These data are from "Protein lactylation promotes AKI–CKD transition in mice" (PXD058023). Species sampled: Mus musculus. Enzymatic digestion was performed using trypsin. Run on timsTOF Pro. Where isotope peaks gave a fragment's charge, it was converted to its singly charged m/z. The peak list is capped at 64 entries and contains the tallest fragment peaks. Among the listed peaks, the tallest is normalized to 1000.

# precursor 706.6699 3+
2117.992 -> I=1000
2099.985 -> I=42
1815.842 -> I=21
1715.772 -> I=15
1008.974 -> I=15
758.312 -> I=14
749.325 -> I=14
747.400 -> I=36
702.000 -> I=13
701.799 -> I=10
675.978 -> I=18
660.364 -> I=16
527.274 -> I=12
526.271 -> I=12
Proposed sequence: TPVSEHVTK(+72.02)C(+57.02)C(+57.02)SGSLVER, very low, 35%; or none of these, medium, 65%
Precursor neutral mass: 2116.988 Da
Peak annotations: y6 at 660.364, y7 at 747.400, y17^2+ at 1008.974, b9^2+ at 526.271, b15 at 1715.772, b13-H2O^2+ at 749.325, parent at 2117.992